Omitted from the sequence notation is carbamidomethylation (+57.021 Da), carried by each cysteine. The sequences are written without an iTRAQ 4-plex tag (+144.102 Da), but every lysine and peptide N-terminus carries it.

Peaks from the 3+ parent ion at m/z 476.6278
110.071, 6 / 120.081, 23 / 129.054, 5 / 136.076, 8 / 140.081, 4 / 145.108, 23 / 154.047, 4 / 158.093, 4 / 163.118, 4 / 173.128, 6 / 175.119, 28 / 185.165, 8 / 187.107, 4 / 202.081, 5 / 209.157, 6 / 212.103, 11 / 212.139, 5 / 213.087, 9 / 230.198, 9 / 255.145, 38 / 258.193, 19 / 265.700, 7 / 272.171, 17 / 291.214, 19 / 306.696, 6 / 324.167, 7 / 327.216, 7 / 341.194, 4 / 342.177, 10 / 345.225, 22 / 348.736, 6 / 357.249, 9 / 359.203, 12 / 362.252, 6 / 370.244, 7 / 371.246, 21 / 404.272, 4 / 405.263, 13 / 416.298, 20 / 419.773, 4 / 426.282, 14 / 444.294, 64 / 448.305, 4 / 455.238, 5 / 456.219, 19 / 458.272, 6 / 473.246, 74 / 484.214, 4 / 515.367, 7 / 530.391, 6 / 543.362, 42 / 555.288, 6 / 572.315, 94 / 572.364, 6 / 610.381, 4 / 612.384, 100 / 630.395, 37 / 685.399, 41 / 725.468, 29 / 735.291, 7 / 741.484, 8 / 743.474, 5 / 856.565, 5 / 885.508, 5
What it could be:
* LSVVSLLVNSPR [very strong, 99%]
Calculated mass: 1426.8629 Da | Mass error: -1.0 ppm | Bonds covered: 11 of 11 | Observed mass: 1426.862 Da
Annotated peaks: whole tag (145.108), y(1)-NH3 (158.093), y(1) (175.119), int(SV) (187.107), int(NS) (202.081), a(1) (230.198), y(2)-NH3 (255.145), b(1) (258.193), y(2) (272.171), b(2)-H2O (327.216), y(3)-H2O (341.194), y(3)-NH3 (342.177), b(2) (345.225), y(3) (359.203), a(3) (416.298), b(3)-H2O (426.282), b(3) (444.294), y(4)-H2O (455.238), y(4)-NH3 (456.219), y(4) (473.246), a(4) (515.367), b(4) (543.362), y(5)-NH3 (555.288), y(5) (572.315), b(5)-H2O (612.384), b(5) (630.395), y(6) (685.399), b(6)-H2O (725.468), b(6) (743.474), b(7) (856.565), y(8) (885.508)

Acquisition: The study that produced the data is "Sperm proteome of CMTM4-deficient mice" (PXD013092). Sampled organism(s): Mus musculus. Sample details: material: sperm; itraq mix: Cmtm4 knockout and wild type. The digesting enzyme was trypsin. Tandem mass spectra were obtained on Q Exactive.